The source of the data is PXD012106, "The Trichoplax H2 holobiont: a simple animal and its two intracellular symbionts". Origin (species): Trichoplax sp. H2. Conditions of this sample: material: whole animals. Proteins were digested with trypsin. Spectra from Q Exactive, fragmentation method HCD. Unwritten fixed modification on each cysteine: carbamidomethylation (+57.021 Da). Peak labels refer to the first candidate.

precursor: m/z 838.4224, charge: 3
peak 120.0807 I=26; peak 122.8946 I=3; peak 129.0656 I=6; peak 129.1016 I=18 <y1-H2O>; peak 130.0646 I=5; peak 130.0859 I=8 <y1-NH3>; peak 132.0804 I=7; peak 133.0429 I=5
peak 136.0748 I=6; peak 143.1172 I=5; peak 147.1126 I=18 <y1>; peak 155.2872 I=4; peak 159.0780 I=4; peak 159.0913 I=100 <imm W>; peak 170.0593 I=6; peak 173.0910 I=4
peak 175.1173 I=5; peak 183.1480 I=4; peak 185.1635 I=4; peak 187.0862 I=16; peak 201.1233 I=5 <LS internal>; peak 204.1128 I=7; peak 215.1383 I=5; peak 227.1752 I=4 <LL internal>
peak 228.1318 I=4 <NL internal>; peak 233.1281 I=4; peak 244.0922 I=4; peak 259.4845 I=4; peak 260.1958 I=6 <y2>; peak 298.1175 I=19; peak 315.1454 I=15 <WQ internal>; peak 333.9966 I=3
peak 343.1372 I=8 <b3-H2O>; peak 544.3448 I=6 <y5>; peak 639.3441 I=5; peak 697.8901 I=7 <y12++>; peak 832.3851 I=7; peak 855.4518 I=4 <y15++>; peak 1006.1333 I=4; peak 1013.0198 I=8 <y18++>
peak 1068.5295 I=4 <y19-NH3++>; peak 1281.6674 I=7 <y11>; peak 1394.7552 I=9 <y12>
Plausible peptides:
1. SSWQSDLSEVLEEQTHLGNLLK (very likely)
Elemental formula: C109H173N29O39
Error: +0.3 ppm
Cleavages seen: 7 of 21
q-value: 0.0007
Order not shown by the fragments: S1-Q4, S5-L7, S8-V10, E12-L17, G18-L20